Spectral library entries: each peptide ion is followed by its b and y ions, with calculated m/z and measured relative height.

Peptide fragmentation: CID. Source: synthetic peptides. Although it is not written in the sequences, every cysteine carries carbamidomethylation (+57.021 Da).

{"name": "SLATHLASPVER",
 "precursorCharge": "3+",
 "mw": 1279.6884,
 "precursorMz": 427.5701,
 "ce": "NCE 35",
 "m_z": [201.123, 250.645, 294.161, 347.698, 391.214, 454.751, 500.283, 505.275, 540.793, 587.315, 781.420],
 "I": [8, 5, 2, 2, 3, 2, 4, 4, 100, 3, 1],
 "assignment": ["b2+", "y4++", "y5++", "b7++", "b8++", "y8++", "y4+", "y9++", "y10++", "y5+", "b8+"]}

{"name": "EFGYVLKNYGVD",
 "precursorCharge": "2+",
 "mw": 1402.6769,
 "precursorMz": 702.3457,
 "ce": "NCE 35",
 "m_z": [233.113, 277.118, 290.135, 334.140, 453.198, 454.248, 497.203, 535.779, 557.782, 564.290, 567.241, 586.293, 596.271, 635.827, 637.824, 695.336, 709.356, 808.420, 837.451, 907.488, 951.493, 1070.552, 1114.557, 1127.573, 1171.578, 1270.647],
 "I": [5, 3, 5, 4, 8, 3, 16, 6, 3, 5, 13, 24, 38, 87, 12, 31, 15, 100, 8, 67, 9, 7, 23, 16, 32, 2],
 "assignment": ["y2+", "b2+", "y3+", "b3+", "y4+", "y8++", "b4+", "y9++", "b9++", "y10++", "y5+", "b10++", "b5+", "b11++", "y11++", "y6+", "b6+", "y7+", "b7+", "y8+", "b8+", "y9+", "b9+", "y10+", "b10+", "b11+"]}

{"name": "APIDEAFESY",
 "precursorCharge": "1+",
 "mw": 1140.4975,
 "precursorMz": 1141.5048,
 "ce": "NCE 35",
 "m_z": [397.208, 526.251, 545.224, 597.288, 744.356, 745.304, 860.331, 873.399, 960.431, 973.415, 1070.468],
 "I": [8, 38, 2, 37, 33, 5, 5, 100, 45, 1, 4],
 "assignment": ["b4+", "b5+", "y4+", "b6+", "b7+", "y6+", "y7+", "b8+", "b9+", "y8+", "y9+"]}

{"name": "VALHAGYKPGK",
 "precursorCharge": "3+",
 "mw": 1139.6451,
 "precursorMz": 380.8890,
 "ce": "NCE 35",
 "m_z": [147.113, 171.113, 284.197, 301.187, 325.187, 360.706, 420.740, 421.256, 429.282, 469.266, 485.777, 492.293, 497.777, 521.296, 592.345, 649.367, 712.378, 720.404],
 "I": [2, 13, 2, 5, 2, 12, 5, 4, 17, 4, 100, 2, 3, 79, 1, 4, 2, 7],
 "assignment": ["y1+", "b2+", "b3+", "y3+", "y6++", "y7++", "b8++", "b4+", "y4+", "b9++", "y9++", "b5+", "b10++", "y10++", "y5+", "y6+", "b7+", "y7+"]}

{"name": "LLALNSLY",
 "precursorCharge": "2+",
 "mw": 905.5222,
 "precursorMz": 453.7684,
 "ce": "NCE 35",
 "m_z": [182.081, 227.175, 298.213, 612.372, 680.361, 725.456, 793.445],
 "I": [44, 31, 1, 2, 100, 79, 13],
 "assignment": ["y1+", "b2+", "b3+", "b6+", "y6+", "b7+", "y7+"]}